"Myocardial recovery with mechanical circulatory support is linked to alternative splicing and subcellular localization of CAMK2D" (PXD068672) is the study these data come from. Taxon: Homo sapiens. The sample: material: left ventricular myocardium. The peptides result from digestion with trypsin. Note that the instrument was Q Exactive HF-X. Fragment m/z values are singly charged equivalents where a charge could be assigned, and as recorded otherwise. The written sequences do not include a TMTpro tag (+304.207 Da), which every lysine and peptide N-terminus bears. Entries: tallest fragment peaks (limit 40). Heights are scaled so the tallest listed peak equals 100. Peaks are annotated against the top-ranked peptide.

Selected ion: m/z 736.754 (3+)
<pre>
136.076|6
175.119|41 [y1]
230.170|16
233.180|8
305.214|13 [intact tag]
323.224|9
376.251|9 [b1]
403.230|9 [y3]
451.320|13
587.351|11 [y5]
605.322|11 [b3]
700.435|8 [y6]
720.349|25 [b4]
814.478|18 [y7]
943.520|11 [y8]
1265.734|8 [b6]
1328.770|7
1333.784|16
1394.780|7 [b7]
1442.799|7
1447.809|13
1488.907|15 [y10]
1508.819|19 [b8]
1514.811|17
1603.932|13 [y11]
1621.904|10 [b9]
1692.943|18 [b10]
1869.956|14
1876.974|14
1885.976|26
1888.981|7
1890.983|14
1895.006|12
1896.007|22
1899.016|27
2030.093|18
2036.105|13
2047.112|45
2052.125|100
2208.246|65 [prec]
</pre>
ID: ANDDLKENIAIVER
Posterior probability: 0.99
Modified residues: only the fixed ones
Elemental formula: C83[13C]14H164N22[15N]4O31
Calculated mass: 2207.2407 Da
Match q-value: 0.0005
Order not shown by the fragments: N2-D3, L5-K6, V12-E13